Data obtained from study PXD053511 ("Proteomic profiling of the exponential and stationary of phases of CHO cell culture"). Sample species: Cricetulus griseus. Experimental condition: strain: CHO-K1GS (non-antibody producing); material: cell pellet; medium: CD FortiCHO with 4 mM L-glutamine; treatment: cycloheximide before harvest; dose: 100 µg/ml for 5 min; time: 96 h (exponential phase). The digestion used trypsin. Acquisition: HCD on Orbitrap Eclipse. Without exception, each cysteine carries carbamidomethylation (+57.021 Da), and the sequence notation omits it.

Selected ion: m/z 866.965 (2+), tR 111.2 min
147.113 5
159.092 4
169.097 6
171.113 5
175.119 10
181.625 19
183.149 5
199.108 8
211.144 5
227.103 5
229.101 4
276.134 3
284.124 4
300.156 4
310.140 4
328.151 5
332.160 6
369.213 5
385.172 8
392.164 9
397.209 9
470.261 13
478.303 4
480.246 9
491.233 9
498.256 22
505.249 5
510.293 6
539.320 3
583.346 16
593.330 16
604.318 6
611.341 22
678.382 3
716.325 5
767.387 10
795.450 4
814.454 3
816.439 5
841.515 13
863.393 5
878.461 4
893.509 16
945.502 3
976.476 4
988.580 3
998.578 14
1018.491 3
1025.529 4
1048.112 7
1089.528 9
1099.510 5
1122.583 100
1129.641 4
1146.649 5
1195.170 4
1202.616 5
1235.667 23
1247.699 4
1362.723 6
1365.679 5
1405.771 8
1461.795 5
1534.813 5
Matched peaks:
ion	m/z
y1	147.113
y4	478.303
y6	678.382
y8	878.461
y9	1025.529
y10	1122.583
y11	1235.667
y13	1405.771
y14	1534.813
y15²⁺	816.439
b2	199.108
b3	328.151
b4	385.172
b5	498.256
b6	611.341
b3-H2O	310.140
b5-H2O	480.246
b6-H2O	593.330
a2	171.113
a3	300.156
a5	470.261
a6	583.346
int(PE)	227.103
int(PEG)	284.124
int(PEGL)	397.209
int(PEGLL)	510.293
Putative peptide: TPEGLLPFAEAEAFLK (prob. 99%)
PTMs: none
Calculated mass: 1731.9083 Da
Share of listed intensity explained: 57%
Bonds covered: 11 of 15
Protein match: MAP7 domain-containing protein 1 isoform X2 (Map7d1, A0A9J7FCK6)
Protein's organism: Cricetulus griseus
Probably co-isolated: IPMYVPIPVKVDTGTFPITEIIR [z=3] - y1 175.119, b2 211.144, b4 505.249, b5 604.318, b7 814.454, y7 841.515, y8 988.580, y10 1146.649, y11 1247.699, y12 1362.723, y13 1461.795